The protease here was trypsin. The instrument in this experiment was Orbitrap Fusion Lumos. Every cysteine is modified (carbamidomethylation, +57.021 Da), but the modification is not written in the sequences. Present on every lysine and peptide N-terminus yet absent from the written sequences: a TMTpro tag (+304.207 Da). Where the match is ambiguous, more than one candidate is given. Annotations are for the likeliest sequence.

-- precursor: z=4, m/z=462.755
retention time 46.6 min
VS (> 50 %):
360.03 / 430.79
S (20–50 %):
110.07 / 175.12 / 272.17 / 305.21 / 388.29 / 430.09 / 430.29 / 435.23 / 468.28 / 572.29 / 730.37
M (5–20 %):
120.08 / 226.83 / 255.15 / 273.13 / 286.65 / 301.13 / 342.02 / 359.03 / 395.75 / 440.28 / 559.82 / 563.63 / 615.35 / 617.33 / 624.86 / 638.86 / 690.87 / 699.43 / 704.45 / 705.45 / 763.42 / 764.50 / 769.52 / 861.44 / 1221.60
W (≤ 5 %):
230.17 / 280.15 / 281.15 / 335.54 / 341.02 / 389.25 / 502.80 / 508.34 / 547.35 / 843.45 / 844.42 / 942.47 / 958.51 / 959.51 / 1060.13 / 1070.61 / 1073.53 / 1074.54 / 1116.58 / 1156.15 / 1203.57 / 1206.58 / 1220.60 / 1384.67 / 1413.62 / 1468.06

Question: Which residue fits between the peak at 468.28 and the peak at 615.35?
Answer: The spacing comes out at 147.07. That corresponds to phenylalanine (F), residue mass 147.07.

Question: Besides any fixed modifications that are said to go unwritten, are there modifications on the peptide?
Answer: No modification to report.

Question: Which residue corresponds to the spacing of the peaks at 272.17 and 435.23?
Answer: Subtraction gives 163.06, which matches the residue mass of tyrosine (Y) (163.06).

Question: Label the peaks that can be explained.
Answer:
| m/z | ion |
|---|---|
| 175.12 | y1 |
| 272.17 | y2 |
| 435.23 | y3 |
| 572.29 | y4 |
| 286.65 | y4++ |
| 502.80 | y5++ |
| 335.54 | y5+++ |
| 559.82 | y6++ |
| 617.33 | y7++ |
| 690.87 | y8++ |
| 468.28 | b1 |
| 615.35 | b2 |
| 730.37 | b3 |
| 844.42 | b4 |
| 638.86 | b5++ |
| 255.15 | y2-NH3 |
| 440.28 | a1 |
| 273.13 | internal HY-CO |
| 301.13 | internal HY |
| 547.35 | internal NK |
| 110.07 | immonium H |
| 120.08 | immonium F |
| 305.21 | tag ion |

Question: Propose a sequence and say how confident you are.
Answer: {"YFDNKHYPR": 0.99}

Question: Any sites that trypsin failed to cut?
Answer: The count is 1, after K5.

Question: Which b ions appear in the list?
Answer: b1, b2, b3, b4 and b5.

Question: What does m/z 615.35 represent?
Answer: Identity of m/z 615.35: b2 - the first 2 residues (YF), charge 1+.